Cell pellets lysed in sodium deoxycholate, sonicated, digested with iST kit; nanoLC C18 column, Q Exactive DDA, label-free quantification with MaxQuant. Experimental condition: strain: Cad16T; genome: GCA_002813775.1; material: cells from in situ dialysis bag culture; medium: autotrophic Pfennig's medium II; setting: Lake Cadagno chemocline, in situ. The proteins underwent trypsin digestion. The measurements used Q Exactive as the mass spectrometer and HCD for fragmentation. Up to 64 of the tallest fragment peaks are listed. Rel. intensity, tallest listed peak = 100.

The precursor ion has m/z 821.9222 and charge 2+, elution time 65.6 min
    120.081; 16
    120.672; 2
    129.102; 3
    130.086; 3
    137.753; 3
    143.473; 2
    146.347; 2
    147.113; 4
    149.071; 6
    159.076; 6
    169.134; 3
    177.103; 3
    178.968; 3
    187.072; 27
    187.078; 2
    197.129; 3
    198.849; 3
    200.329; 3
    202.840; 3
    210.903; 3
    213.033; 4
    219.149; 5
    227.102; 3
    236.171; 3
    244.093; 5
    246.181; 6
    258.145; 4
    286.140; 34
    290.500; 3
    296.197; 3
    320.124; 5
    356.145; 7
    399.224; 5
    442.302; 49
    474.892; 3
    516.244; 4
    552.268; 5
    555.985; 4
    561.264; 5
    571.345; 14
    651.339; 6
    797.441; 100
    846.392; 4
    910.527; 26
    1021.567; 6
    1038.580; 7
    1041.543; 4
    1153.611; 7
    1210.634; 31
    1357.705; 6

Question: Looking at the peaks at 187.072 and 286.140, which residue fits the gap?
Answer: That is a gap of 99.068, so it matches valine (V) (residue mass 99.068).

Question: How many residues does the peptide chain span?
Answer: The peptide is 15 residues long.

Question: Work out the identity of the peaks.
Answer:
797.441,y7
442.302,y4
286.140,b3
1210.634,y11
187.072,b2
910.527,y8
120.081,immonium F
571.345,y5
1038.580,y9
356.145,PEE internal
1153.611,y10
1357.705,y12
246.181,y2
159.076,a2
651.339,PEEPVV internal
399.224,y7²⁺
552.268,PEEPV internal
320.124,FGD internal
244.093,DQ internal
846.392,b8
258.145,a3
147.113,y1
296.197,PVV internal
129.102,y1-H2O
227.102,PE internal
130.086,y1-NH3
169.134,PV-CO internal
197.129,PV internal

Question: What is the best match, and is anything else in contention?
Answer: {"GEVFGDQLPEEPVVK": 0.99}

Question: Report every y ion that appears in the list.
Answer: y1, y2, y4, y5, y7, y8, y9, y10, y11 and y12.

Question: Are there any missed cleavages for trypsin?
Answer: No missed cleavages.

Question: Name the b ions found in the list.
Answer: b2, b3 and b8.